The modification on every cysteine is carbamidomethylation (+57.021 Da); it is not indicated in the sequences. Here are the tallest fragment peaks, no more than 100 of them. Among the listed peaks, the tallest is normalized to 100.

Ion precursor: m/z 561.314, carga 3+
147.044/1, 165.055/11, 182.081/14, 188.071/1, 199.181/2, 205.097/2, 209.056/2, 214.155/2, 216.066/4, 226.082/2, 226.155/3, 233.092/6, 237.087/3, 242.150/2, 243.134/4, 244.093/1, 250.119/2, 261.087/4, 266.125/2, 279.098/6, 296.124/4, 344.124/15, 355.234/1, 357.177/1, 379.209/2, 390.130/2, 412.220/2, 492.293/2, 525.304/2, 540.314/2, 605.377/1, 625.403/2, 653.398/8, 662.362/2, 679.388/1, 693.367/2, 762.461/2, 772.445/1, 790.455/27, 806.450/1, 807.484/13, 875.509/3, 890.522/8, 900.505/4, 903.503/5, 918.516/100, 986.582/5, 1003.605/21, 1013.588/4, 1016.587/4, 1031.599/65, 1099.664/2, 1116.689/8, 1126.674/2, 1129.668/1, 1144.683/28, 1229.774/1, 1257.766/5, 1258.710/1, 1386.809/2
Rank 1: KPGSGIIHQIILENY
Match confidence: firm
Mods: none | Calculated monoisotopic mass: 1680.9199 Da | Explained intensity: 78% | Cleavages seen: 10 of 14 | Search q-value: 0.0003 | From protein: Probable aconitate hydratase, mitochondrial (aco-2, P34455) | Species: Caenorhabditis elegans | Observed mass: 1680.920 Da
Fragment matches:
m/z 182.081: y1
m/z 214.155: int QI-CO
m/z 226.082: int EN-H2O
m/z 226.155: b2
m/z 242.150: int QI
m/z 243.134: int LE
m/z 244.093: int EN
m/z 266.125: int HQ
m/z 279.098: y2-NH3
m/z 296.124: y2
m/z 355.234: int QII
m/z 357.177: int LEN
m/z 379.209: int IHQ
m/z 412.220: int PGSGI
m/z 492.293: int IIHQ
m/z 525.304: int PGSGII
m/z 540.314: b6
m/z 625.403: a7
m/z 653.398: b7
m/z 762.461: a8
m/z 772.445: b8-H2O
m/z 790.455: b8
m/z 890.522: a9
m/z 900.505: b9-H2O
m/z 918.516: b9
m/z 1003.605: a10
m/z 1013.588: b10-H2O
m/z 1031.599: b10
m/z 1116.689: a11
m/z 1126.674: b11-H2O
m/z 1144.683: b11
m/z 1229.774: a12
m/z 1257.766: b12
m/z 1386.809: b13

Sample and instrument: This one is from Caenorhabditis elegans. Experimental condition: strain: syp-4::ha(ie29); gfp::cosa-1(meIs8); genotype: HA-tagged SYP-4, GFP-tagged COSA-1; material: meiotic nuclei from germline; time: young adult (48 hours after L1); medium: peptone-enriched nematode growth medium with E. coli OP50; treatment: bait: anti-HA antibody (SYP-4::HA); extract: anti-HA immunoprecipitation, in-gel digestion. Protease: chymotrypsin.